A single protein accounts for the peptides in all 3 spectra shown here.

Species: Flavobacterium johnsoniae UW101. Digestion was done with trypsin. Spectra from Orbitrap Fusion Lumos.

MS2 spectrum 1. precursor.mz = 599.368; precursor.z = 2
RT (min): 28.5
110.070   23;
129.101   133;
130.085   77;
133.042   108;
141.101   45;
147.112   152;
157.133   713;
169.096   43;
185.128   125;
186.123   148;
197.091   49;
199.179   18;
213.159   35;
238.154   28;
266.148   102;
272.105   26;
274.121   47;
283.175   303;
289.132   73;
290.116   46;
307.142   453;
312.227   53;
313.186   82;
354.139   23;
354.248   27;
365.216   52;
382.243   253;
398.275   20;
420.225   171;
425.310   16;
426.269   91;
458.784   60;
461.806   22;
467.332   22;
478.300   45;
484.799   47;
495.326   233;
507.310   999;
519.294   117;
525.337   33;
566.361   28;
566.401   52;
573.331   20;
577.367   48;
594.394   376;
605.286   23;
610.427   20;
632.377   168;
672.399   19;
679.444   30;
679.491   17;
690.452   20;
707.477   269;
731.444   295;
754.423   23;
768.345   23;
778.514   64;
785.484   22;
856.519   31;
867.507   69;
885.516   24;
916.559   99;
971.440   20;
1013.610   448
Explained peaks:
147.11,y1 +K
307.14,y2 +C(cam)
420.23,y3 +I
519.29,y4 +V
632.38,y5 +I
731.44,y6 +V
916.56,y7 +K(cam)
458.78,y7^2+
1013.61,y8 +P
507.31,y8^2+
185.13,b2 +AI
566.36,b5 +PK(cam)V
679.44,b6 +I
778.51,b7 +V
129.10,y1-H2O
130.09,y1-NH3
289.13,y2-H2O
290.12,y2-NH3
157.13,a2
213.16,int(VI)
274.12,int(IC(cam))
283.18,int(PK(cam))
312.23,int(VIV)
382.24,int(PK(cam)V)
398.28,int(K(cam)VI)
425.31,int(VIVI)
495.33,int(IPK(cam)V)
594.39,int(PK(cam)VIV)
707.48,int(PK(cam)VIVI)
133.04,C(cam) immonium
Suggested sequence: AIPK(cam)VIVIC(cam)K, fairly confident

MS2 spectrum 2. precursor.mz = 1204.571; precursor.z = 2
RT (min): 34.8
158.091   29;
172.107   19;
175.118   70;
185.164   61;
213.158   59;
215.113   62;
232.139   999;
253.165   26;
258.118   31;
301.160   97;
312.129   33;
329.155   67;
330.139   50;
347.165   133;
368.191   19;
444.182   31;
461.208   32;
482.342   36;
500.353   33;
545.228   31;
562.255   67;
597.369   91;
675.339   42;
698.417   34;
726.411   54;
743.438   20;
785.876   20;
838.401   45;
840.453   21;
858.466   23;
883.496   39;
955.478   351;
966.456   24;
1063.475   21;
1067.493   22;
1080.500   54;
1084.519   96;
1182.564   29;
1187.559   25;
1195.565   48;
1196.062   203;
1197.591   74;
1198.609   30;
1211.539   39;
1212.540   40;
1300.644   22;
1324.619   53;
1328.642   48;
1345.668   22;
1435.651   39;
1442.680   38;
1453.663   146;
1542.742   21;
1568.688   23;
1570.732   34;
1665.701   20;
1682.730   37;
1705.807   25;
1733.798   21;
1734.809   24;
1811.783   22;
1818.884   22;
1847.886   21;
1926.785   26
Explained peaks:
175.12,y1 +R
232.14,y2 +G
347.17,y3 +N(deam)
461.21,y4 +N
562.26,y5 +T
675.34,y6 +L
838.40,y7 +Y
966.46,y8 +Q
1080.50,y9 +N
1211.54,y10 +M
1324.62,y11 +L
1453.66,y12 +E
1568.69,y13 +D
1682.73,y14 +N
1811.78,y15 +E
1926.79,y16 +D
213.16,b2 +IV
482.34,b4 +LR
597.37,b5 +D
726.41,b6 +E
840.45,b7 +N
955.48,b8 +D
1084.52,b9 +E
1328.64,b11 +LM
1442.68,b12 +N
1570.73,b13 +Q
785.88,b13^2+
1733.80,b14 +Y
158.09,y1-NH3
215.11,y2-NH3
329.16,y3-H2O
330.14,y3-NH3
444.18,y4-NH3
545.23,y5-NH3
1063.48,y9-NH3
1435.65,y12-H2O
1665.70,y14-NH3
1067.49,b9-NH3
185.16,a2
698.42,a6
1300.64,a11
1542.74,a13
1705.81,a14
1195.57,prec-H2O^2+
1196.06,prec-NH3^2+
1212.54,y10 M+1
1734.81,b14 M+1
Suggested sequence: IVLRDENDELMNQYLTNN(deam)GR, confident

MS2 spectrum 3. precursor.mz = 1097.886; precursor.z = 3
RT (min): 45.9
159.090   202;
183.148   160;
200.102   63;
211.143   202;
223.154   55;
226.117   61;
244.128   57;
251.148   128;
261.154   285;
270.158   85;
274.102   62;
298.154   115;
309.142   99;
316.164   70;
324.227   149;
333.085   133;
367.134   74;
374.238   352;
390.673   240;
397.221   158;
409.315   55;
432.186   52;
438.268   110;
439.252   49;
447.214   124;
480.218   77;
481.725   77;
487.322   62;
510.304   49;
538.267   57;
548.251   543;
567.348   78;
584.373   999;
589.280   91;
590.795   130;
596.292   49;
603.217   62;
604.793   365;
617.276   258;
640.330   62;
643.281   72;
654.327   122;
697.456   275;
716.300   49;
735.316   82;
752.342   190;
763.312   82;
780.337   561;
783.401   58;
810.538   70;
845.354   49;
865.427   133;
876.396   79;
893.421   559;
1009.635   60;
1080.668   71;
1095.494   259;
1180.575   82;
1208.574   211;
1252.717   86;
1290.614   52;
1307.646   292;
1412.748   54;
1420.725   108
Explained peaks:
261.15,y2 +NK
374.24,y3 +L
487.32,y4 +I
584.37,y5 +P
697.46,y6 +L
810.54,y7 +I
1009.64,y9 +AQ
1080.67,y10 +A
1252.72,y12 +GD
1412.75,y13 +C(cam)
251.15,b2 +HL
480.22,b4 +DN
617.28,b5 +H
309.14,b5^2+
780.34,b6 +Y
390.67,b6^2+
893.42,b7 +I
447.21,b7^2+
1095.49,b8 +W(ox)
548.25,b8^2+
1208.57,b9 +L
604.79,b9^2+
1307.65,b10 +V
654.33,b10^2+
1420.73,b11 +I
244.13,y2-NH3
567.35,y5-NH3
763.31,b6-NH3
876.40,b7-NH3
1290.61,b10-NH3
223.15,a2
589.28,a5
752.34,a6
865.43,a7
1180.58,a9
183.15,int(LP-CO)
200.10,int(AQ)
211.14,int(LP)
274.10,int(SEG)
316.16,int(IW(ox))
324.23,int(ILP)
333.09,int(C(cam)GD)
367.13,int(DNH)
438.27,int(PILN)
159.09,W immonium
Suggested sequence: HLDNHYIW(ox)LVISEGWC(cam)GDAAQILPILNK, fairly confident

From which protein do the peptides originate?
Thioredoxin family protein (Fjoh_0571, A5FMG8).

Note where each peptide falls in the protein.
HLDNHYIWLVISEGWCGDAAQILPILNK (70-97), IVLRDENDELMNQYLTNNGR (110-129), AIPKVIVICK (130-139).

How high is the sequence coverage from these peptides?
The peptides include 58 of the 205 residues of the protein (28%).